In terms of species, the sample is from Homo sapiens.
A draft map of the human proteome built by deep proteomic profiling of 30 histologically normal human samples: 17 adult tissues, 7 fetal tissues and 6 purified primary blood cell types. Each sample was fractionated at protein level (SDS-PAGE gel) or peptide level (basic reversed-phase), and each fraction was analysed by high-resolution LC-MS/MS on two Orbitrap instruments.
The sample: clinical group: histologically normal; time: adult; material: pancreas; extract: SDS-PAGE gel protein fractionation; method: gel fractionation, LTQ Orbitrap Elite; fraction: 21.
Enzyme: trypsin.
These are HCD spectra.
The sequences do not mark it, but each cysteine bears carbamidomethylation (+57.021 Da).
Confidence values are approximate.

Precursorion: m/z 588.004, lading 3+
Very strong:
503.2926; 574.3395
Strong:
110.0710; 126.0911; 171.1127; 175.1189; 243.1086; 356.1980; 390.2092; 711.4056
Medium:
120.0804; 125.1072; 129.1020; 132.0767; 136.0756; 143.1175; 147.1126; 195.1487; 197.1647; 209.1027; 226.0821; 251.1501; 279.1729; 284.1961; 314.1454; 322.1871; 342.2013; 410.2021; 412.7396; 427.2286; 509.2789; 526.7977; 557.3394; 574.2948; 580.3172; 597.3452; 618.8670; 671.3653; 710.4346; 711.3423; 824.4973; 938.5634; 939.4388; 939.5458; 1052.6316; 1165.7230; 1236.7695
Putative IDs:
1. (ac)-KLNQALLDLHALGSAR, almost certain
PTMs: acetylation on the N-terminus | Formula: C77H132N24O23 | Taxon: Homo sapiens
Identified fragments:
mz,ion
503.2926,y5
110.0710,imm. H
356.1980,y7^2+
390.2092,y4
171.1127,b1
175.1189,y1
243.1086,int. NQ
314.1454,int. NQA
412.7396,y8^2+
251.1501,int. LH
427.2286,int. LNQA
322.1871,int. LHA
143.1175,a1
526.7977,y10^2+
209.1027,int. HA
342.2013,int. LLD
284.1961,b2